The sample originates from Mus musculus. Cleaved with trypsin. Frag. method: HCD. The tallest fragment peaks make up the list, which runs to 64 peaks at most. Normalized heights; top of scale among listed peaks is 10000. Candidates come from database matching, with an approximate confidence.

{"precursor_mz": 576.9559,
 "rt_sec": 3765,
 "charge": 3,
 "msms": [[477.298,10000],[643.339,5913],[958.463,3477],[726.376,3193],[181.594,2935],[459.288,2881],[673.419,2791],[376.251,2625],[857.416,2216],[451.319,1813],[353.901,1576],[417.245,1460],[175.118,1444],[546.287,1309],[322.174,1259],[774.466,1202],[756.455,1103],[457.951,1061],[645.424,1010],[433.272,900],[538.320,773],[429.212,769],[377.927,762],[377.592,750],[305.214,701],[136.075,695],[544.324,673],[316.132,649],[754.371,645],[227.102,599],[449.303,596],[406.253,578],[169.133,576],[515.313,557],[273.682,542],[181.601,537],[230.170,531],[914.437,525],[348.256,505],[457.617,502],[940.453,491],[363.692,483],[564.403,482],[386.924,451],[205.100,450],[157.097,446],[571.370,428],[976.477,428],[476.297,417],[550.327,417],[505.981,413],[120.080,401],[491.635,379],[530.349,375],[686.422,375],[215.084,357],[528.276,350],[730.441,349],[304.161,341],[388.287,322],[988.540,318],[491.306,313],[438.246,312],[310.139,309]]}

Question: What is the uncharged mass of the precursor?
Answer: From (m/z − 1.00728) × 3 we get 1727.846 Da.

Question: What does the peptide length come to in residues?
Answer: The peptide is 12 residues long.

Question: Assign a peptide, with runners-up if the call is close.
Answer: (tmtpro)-ATPVTMT(ph)PEIER (confident, 99%)

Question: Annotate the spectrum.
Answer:
* 175.118 = y1
* 304.161 = y2
* 417.245 = y3
* 546.287 = y4
* 643.339 = y5
* 322.174 = y5^2+
* 376.251 = b1
* 477.298 = b2
* 673.419 = b4
* 774.466 = b5
* 528.276 = y4-18
* 726.376 = y6-98
* 363.692 = y6-98^2+
* 857.416 = y7-98
* 429.212 = y7-98^2+
* 958.463 = y8-98
* 459.288 = b2-18
* 756.455 = b5-18
* 988.540 = b7-98
* 348.256 = a1
* 449.303 = a2
* 645.424 = a4
* 227.102 = int PE
* 305.214 = whole tag